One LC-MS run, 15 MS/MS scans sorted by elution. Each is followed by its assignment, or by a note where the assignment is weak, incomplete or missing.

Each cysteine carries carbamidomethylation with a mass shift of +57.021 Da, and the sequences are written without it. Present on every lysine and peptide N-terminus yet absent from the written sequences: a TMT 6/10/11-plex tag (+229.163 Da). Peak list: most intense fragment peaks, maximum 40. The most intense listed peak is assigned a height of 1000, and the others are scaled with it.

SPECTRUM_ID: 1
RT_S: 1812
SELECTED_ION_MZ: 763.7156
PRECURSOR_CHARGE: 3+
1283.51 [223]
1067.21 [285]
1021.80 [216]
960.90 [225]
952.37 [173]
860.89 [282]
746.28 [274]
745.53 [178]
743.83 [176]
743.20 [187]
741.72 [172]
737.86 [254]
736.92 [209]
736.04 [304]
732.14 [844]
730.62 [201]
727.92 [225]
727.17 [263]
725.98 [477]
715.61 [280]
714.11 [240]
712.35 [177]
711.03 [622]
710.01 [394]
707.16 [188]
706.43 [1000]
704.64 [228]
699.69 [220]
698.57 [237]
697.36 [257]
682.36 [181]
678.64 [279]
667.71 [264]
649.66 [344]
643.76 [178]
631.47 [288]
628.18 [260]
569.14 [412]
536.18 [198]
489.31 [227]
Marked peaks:
* 569.14 = y5
* 706.43 = y6
* 1283.51 = y10
* 712.35 = b9^2
* 860.89 = b11^2
* 960.90 = b13^2
What it could be:
1) QRHEIICQECHTVHGR	leaning

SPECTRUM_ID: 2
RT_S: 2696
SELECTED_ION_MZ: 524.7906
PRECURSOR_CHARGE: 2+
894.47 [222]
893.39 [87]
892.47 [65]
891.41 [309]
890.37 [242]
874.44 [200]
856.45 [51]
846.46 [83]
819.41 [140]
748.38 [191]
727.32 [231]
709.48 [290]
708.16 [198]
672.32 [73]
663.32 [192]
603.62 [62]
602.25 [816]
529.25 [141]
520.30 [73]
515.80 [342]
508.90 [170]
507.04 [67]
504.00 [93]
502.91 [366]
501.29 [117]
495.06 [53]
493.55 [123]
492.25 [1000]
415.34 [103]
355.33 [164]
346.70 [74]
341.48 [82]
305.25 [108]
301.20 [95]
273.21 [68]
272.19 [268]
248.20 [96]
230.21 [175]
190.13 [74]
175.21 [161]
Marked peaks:
* 175.21 = y1
* 520.30 = y4
* 748.38 = y7
* 301.20 = b1
* 415.34 = b3
* 529.25 = b4
* 727.32 = b6
* 874.44 = b7
* 305.25 = y2-NH3
* 856.45 = b7-H2O
* 501.29 = a4
* 846.46 = a7
* 515.80 = precursor-H2O^2
What it could be:
1) AGGNPTFR	leaning

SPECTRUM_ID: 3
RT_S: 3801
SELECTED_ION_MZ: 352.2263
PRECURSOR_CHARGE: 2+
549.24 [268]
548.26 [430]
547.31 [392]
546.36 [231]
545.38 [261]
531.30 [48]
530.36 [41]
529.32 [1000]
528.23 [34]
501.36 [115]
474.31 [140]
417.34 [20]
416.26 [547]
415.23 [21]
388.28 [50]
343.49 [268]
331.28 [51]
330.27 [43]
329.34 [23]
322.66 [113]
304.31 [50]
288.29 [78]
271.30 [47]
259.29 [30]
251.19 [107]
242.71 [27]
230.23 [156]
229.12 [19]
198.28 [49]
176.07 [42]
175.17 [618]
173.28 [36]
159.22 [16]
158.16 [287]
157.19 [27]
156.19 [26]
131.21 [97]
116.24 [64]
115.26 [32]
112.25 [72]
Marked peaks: no assignments
What it could be: none found

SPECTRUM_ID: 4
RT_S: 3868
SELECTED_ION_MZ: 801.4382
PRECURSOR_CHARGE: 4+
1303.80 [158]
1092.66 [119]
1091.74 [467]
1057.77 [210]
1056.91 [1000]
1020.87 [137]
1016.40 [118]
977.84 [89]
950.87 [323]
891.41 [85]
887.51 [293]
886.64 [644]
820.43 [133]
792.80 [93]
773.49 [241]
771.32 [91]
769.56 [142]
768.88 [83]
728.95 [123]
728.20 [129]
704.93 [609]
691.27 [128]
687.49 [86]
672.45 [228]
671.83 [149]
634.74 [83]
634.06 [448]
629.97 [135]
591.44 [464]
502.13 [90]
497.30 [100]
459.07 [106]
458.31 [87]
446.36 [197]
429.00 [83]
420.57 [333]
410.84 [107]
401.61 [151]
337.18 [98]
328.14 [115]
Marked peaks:
* 886.64 = y10^2
* 950.87 = y12^2
* 1056.91 = y14^2
* 704.93 = y14^3
* 820.43 = b6
* 1091.74 = b9
* 1303.80 = b11
* 1092.66 = b9 M+1
What it could be:
1) TSATTEAEAPDGAPADDDKKPAK	confident

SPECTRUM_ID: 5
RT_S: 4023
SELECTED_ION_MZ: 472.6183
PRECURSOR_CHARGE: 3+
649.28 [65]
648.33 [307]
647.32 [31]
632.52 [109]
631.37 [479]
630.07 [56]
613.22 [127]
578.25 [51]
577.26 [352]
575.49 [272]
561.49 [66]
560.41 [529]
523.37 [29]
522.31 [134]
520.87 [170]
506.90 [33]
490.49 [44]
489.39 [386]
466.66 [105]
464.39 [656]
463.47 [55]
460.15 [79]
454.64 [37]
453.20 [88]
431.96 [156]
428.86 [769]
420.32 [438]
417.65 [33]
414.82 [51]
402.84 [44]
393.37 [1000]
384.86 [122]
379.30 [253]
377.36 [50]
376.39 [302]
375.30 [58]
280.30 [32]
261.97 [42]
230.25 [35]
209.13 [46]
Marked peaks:
* 376.39 = y1
* 489.39 = y2
* 560.41 = y3
* 631.37 = y4
* 384.86 = y5^2
* 577.26 = b3
* 648.33 = b4
* 393.37 = b5^2
* 428.86 = b6^2
* 464.39 = b7^2
* 420.32 = a2 or y6^2
* 466.66 = precursor-H2O^3
* 490.49 = y2 M+1
* 561.49 = y3 M+1
* 578.25 = b3 M+1
* 632.52 = y4 M+1
* 649.28 = b4 M+1
What it could be:
1) FAEAHAALK	fairly confident

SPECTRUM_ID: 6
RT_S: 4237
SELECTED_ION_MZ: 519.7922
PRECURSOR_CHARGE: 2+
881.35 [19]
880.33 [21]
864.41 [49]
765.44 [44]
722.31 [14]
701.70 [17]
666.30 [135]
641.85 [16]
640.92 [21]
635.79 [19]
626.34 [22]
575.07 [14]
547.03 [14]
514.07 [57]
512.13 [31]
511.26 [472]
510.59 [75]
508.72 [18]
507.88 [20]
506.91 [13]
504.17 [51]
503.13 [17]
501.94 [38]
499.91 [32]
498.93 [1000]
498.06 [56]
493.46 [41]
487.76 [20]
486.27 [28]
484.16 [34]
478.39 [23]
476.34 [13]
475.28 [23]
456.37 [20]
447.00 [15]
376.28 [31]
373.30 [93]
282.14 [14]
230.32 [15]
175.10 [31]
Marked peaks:
* 175.10 = y1
* 373.30 = y3
* 666.30 = b4
* 765.44 = b5
* 864.41 = b6
* 511.26 = precursor-H2O^2
What it could be:
1) SFSDVVR	leaning

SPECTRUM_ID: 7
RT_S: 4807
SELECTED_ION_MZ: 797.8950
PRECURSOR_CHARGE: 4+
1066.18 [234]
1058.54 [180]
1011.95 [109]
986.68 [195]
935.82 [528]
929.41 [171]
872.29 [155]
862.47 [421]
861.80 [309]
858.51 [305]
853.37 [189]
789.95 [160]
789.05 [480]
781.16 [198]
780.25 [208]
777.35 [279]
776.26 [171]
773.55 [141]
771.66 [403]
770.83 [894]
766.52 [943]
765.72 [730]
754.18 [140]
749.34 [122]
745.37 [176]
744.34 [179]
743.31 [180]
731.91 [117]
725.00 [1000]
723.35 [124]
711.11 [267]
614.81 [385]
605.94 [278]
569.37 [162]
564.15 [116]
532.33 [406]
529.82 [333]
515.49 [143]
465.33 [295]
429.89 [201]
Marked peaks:
* 872.29 = y9
* 749.34 = y14^2
* 532.33 = y15^3
* 861.80 = y16^2
* 935.82 = y17^2
* 1066.18 = y19^2
* 754.18 = y20^3
* 858.51 = b5
* 929.41 = b6
* 1058.54 = b7
What it could be:
1) EQEELAECTFQPQVNQRPQTAAATGR	fairly confident

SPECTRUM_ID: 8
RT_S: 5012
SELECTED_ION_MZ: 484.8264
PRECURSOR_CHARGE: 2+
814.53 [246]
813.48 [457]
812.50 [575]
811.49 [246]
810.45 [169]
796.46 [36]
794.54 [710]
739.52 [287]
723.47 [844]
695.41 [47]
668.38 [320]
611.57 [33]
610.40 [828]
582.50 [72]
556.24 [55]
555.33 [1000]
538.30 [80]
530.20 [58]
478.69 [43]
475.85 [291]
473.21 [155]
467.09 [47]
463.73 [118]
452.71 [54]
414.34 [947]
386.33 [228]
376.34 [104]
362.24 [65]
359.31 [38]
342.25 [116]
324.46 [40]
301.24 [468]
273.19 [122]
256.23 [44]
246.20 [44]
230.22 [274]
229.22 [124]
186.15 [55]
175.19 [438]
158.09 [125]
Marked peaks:
* 175.19 = y1
* 246.20 = y2
* 359.31 = y3
* 555.33 = y5
* 668.38 = y6
* 301.24 = b1
* 414.34 = b2
* 610.40 = b4
* 723.47 = b5
* 794.54 = b6
* 158.09 = y1-NH3
* 229.22 = y2-NH3
* 342.25 = y3-NH3
* 538.30 = y5-NH3
* 273.19 = a1
* 386.33 = a2
* 582.50 = a4
* 695.41 = a5
* 475.85 = precursor-H2O^2
* 556.24 = y5 M+1
* 611.57 = b4 M+1
What it could be:
1) AIPVLAR	fairly confident

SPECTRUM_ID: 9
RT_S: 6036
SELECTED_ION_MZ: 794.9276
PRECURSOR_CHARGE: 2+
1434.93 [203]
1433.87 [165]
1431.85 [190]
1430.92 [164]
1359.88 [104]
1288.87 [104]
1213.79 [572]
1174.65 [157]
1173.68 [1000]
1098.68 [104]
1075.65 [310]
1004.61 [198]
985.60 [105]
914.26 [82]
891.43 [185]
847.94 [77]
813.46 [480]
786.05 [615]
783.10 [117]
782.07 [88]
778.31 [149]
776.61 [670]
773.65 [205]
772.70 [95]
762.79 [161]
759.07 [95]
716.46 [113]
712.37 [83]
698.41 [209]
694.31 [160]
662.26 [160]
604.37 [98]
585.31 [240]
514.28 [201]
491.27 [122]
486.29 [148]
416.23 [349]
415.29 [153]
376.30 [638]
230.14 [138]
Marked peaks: no assignments
What it could be: unassigned

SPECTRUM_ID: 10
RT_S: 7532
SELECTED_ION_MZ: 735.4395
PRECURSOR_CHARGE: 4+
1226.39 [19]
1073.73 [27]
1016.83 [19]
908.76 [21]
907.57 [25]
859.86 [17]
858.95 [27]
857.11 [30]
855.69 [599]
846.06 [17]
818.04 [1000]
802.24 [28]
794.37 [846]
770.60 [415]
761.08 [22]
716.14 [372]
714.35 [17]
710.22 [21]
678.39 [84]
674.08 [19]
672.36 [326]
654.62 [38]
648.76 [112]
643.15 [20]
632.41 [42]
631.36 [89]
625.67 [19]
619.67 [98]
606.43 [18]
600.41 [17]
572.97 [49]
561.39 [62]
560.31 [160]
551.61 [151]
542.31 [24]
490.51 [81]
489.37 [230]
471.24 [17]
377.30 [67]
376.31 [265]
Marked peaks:
* 376.31 = y1
* 489.37 = y2
* 560.31 = y3
* 631.36 = y4
* 794.37 = y5
* 907.57 = y6
* 551.61 = b8^2
* 858.95 = b14^2
* 572.97 = b14^3
* 654.62 = b17^3
* 678.39 = b18^3
* 716.14 = b19^3
* 770.60 = b20^3
* 542.31 = y3-H2O
* 619.67 = b16-H2O^3 or b16-NH3^3
* 377.30 = y1 M+1
* 490.51 = y2 M+1
* 561.39 = y3 M+1
* 632.41 = y4 M+1
What it could be:
1) RPHAEPALPPPPLLTGSALYAALK	confident

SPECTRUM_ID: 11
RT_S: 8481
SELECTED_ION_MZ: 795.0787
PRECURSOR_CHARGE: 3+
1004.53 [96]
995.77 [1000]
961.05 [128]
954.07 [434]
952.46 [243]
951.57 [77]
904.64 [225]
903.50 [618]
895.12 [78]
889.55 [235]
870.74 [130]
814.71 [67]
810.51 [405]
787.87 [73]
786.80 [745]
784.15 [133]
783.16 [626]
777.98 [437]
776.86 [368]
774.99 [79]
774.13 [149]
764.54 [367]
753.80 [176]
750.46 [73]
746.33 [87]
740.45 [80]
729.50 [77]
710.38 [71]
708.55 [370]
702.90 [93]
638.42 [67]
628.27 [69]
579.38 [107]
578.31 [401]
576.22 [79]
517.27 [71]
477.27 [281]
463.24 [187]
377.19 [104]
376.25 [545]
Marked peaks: no assignments
What it could be: unidentified

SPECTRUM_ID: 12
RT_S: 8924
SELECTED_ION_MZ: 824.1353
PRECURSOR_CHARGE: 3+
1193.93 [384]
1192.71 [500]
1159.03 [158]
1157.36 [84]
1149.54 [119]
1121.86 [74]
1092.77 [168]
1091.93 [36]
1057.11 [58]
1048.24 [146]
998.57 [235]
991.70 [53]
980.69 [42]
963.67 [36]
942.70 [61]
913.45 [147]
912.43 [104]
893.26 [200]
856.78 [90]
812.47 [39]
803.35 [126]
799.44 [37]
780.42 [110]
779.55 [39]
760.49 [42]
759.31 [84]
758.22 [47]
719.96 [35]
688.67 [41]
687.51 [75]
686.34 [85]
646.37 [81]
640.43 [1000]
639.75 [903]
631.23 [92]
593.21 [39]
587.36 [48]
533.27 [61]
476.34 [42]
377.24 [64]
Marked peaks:
* 587.36 = y5
* 686.34 = y6
* 912.43 = y8
* 639.75 = y11^2
* 856.78 = y15^2
* 913.45 = y16^2
* 377.24 = b1
* 476.34 = b2
* 533.27 = b3
* 646.37 = b4
* 759.31 = b5
* 963.67 = b7
* 1192.71 = b9
* 780.42 = b12^2
* 893.26 = b14^2
* 942.70 = b15^2
* 1091.93 = b18^2
* 760.49 = b5 M+1
What it could be:
1) FVGLLGFNDPIRPEVPMAIR	confident

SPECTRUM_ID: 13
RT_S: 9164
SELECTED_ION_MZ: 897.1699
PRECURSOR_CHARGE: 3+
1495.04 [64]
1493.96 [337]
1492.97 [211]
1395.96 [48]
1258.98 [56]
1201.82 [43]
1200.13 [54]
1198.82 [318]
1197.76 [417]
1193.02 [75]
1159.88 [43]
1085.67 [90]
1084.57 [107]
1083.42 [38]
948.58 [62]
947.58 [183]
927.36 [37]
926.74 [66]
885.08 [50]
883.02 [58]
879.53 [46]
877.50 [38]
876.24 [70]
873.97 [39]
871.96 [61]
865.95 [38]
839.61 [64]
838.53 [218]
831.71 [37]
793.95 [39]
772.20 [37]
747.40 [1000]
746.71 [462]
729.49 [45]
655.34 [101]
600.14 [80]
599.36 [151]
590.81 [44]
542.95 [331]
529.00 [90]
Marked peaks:
* 838.53 = y8
* 1395.96 = y13
* 871.96 = y16^2
* 729.49 = b5
* 947.58 = b7
* 1084.57 = b8
* 542.95 = b8^2
* 926.74 = b15^2
* 599.36 = y11^2 or b9^2
* 746.71 = y14^2 or b12^2
* 1197.76 = b9 or y11
* 1492.97 = b12 or y14
* 839.61 = y8 M+1
* 948.58 = b7 M+1
* 1085.67 = b8 M+1
What it could be:
1) LGELSFAHIPPTPFDPALALPTR	fairly confident

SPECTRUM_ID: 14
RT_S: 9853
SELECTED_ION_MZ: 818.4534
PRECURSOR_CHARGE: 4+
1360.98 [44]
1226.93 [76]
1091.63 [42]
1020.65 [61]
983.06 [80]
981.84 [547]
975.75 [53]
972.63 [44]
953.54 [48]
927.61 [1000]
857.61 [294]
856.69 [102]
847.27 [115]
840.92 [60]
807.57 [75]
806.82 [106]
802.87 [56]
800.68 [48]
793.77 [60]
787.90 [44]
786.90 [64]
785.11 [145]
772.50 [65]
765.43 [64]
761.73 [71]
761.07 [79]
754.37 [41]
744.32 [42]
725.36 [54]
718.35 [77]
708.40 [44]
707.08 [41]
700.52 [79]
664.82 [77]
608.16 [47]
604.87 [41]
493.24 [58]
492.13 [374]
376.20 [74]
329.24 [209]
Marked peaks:
* 329.24 = y3
* 492.13 = y4
* 857.61 = y15^2 or b15^2
* 927.61 = y27^3 or y17-H2O^2
* 493.24 = y4 M+1
What it could be:
1) NFMVPVGGAIIASARPEVIEAVSQLYPGR	fairly confident

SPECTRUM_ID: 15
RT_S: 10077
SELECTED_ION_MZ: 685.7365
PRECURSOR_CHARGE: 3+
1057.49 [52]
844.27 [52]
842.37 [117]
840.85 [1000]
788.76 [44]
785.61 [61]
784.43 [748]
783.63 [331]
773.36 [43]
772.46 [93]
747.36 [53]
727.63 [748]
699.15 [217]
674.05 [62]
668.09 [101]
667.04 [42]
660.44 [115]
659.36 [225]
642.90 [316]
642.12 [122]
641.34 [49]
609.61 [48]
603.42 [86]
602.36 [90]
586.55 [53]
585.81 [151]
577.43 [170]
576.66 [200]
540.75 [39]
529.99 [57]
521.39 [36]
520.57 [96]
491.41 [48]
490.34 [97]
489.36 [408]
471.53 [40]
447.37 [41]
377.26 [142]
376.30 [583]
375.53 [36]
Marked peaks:
* 376.30 = y1
* 489.36 = y2
* 602.36 = y3
* 659.36 = y4
* 772.46 = y5
* 1057.49 = b8
* 642.12 = b10^2
* 699.15 = b11^2
* 727.63 = b12^2
* 783.63 = b13^2
* 840.85 = b14^2
* 641.34 = y4-H2O
* 576.66 = b9-H2O^2 or y9-H2O^2
* 585.81 = y9^2 or b9^2
* 377.26 = y1 M+1
* 490.34 = y2 M+1
* 660.44 = y4 M+1
* 773.36 = y5 M+1
What it could be:
1) ECPDGPATILLGLLK	confident

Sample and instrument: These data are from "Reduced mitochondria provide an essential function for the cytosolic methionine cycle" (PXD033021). This one is from Paratrimastix pyriformis. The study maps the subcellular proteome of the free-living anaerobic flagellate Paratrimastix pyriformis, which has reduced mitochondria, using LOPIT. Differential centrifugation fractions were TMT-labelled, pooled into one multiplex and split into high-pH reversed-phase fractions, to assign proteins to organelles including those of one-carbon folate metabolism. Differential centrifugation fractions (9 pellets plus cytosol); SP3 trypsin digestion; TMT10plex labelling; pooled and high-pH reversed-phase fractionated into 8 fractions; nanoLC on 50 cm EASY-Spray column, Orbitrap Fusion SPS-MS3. Experimental condition: material: cells; tmt channels: differential centrifugation subcellular fractions (LOPIT). The proteins underwent trypsin digestion. Tandem mass spectra were obtained on Orbitrap Fusion by means of CID fragmentation. Fragment tolerance: 0.5 m/z.